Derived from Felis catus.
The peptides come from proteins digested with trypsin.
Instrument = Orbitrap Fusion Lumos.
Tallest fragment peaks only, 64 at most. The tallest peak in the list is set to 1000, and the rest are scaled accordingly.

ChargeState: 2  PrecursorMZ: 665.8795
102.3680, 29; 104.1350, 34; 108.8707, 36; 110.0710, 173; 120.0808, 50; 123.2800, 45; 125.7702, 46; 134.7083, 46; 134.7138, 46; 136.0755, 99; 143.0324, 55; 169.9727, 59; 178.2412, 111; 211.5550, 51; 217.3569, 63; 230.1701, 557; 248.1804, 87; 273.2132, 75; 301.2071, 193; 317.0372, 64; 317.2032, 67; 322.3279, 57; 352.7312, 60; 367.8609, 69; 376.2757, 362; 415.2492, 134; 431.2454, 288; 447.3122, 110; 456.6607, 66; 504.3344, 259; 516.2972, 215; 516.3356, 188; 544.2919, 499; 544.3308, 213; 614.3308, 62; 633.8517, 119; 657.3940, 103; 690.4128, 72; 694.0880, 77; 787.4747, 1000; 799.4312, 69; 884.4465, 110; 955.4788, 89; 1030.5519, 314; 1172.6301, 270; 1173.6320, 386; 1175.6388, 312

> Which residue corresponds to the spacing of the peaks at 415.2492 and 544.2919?
The observed gap, 129.0427, agrees with the residue mass of glutamate (E), 129.0426.

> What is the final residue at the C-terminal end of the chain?
K (lysine).

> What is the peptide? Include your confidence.
[+229.1629]-AGGEPWGAK[+229.1629]
Conf.: 99%
Next best: none

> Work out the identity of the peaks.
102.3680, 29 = n/a; 104.1350, 34 = n/a; 108.8707, 36 = n/a; 110.0710, 173 = n/a; 120.0808, 50 = n/a; 123.2800, 45 = n/a; 125.7702, 46 = n/a; 134.7083, 46 = n/a; 134.7138, 46 = n/a; 136.0755, 99 = n/a; 143.0324, 55 = n/a; 169.9727, 59 = n/a; 178.2412, 111 = n/a; 211.5550, 51 = n/a; 217.3569, 63 = n/a; 230.1701, 557 = tag ion; 248.1804, 87 = n/a; 273.2132, 75 = a1; 301.2071, 193 = b1; 317.0372, 64 = n/a; 317.2032, 67 = n/a; 322.3279, 57 = n/a; 352.7312, 60 = n/a; 367.8609, 69 = n/a; 376.2757, 362 = y1; 415.2492, 134 = b3; 431.2454, 288 = n/a; 447.3122, 110 = y2; 456.6607, 66 = n/a; 504.3344, 259 = y3; 516.2972, 215 = a4; 516.3356, 188 = n/a; 544.2919, 499 = b4; 544.3308, 213 = n/a; 614.3308, 62 = n/a; 633.8517, 119 = n/a; 657.3940, 103 = n/a; 690.4128, 72 = y4; 694.0880, 77 = n/a; 787.4747, 1000 = n/a; 799.4312, 69 = n/a; 884.4465, 110 = b7; 955.4788, 89 = b8; 1030.5519, 314 = y8; 1172.6301, 270 = n/a; 1173.6320, 386 = n/a; 1175.6388, 312 = n/a